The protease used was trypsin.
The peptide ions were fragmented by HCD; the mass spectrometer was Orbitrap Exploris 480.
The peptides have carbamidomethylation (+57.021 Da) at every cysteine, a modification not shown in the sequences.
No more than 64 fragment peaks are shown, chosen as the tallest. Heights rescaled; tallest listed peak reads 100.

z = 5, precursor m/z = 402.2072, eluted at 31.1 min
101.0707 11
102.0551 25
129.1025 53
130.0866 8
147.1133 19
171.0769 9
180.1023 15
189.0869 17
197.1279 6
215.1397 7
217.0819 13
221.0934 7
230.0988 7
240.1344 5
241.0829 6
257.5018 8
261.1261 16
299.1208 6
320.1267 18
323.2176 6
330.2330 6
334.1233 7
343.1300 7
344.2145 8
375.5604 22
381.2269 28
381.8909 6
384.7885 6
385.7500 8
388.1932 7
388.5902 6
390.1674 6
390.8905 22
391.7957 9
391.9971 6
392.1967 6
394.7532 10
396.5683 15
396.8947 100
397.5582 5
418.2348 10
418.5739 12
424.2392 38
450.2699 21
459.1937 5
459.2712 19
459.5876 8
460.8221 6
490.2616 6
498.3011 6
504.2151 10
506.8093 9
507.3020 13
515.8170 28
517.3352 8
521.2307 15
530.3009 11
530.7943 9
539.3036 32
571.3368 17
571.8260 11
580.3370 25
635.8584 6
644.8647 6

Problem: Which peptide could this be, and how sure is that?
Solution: IM(+15.99)ENQSEELEEKQKKK, 99%

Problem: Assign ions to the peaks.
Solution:
mz,ion
101.07,immonium Q
102.06,immonium E
129.10,y1-H2O
130.09,y1-NH3
147.11,y1
197.13,b2-CH4SO
261.13,b2
330.23,y5^2
344.21,y8^3
385.75,y6-H2O^2
390.17,b3
394.75,y6^2
450.27,y7-H2O^2
459.27,y7^2
504.22,b4
506.81,y8-H2O^2
507.30,y8-NH3^2
515.82,y8^2
571.34,y9-H2O^2
571.83,y9-NH3^2
580.34,y9^2
635.86,y10-H2O^2
644.86,y10^2

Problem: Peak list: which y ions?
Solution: y1, y5, y6, y7, y8, y9 and y10.